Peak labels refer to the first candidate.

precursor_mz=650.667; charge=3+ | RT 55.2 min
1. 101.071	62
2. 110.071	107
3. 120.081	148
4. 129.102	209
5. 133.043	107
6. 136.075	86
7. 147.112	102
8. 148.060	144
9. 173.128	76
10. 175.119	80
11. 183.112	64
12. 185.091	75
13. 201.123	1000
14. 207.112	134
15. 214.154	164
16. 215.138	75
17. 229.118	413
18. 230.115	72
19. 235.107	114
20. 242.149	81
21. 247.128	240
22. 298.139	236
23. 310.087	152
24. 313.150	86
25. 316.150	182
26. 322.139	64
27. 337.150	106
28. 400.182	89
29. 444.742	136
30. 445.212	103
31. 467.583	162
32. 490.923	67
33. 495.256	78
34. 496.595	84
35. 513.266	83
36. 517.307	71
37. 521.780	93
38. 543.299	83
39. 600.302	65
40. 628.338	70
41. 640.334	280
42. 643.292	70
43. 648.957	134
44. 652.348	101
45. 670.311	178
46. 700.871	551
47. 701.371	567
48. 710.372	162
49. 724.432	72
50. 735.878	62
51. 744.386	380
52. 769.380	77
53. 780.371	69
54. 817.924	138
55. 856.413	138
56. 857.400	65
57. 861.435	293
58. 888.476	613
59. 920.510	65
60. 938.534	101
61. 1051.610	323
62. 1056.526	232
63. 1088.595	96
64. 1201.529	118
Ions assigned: imm. Q at 101.071 | imm. H at 110.071 | imm. F at 120.081 | y1 at 175.119 | internal SP at 185.091 | a2 at 201.123 | internal SF-CO at 207.112 | b2 at 229.118 | internal SF at 235.107 | b3-H2O at 298.139 | internal PSQ at 313.150 | b3 at 316.150 | internal SFS at 322.139 | internal SPSQ at 400.182 | y8 2+ at 444.742 | b4-H2O at 445.212 | internal PSQSL at 513.266 | y12 2+ at 652.348 | y13 2+ at 700.871 | y13 2+ M+1 at 701.371 | y14-NH3 2+ at 735.878 | y14 2+ at 744.386 | y15 2+ at 817.924 | y16 2+ at 861.435 | y8 at 888.476 | y10 at 1088.595
Top hit: DLSFSPSQSLPASHAHLR
P(correct): 90%
Could also be: -
Taxon: Homo sapiens
Termini: one end was not made by the enzyme
Order not fixed by the main ion series: D1-L2, S7-Q8, S9-L10, P11-L17

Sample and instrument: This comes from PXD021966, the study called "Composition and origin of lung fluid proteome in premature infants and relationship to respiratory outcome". The specimen is from Homo sapiens. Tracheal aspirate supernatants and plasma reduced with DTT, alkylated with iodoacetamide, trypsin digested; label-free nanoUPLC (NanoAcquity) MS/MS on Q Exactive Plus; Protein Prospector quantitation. Sample conditions: material: tracheal aspirate; clinical group: intubated premature infant with lung injury. Protease for the digest: trypsin. Note that fragmentation was by HCD.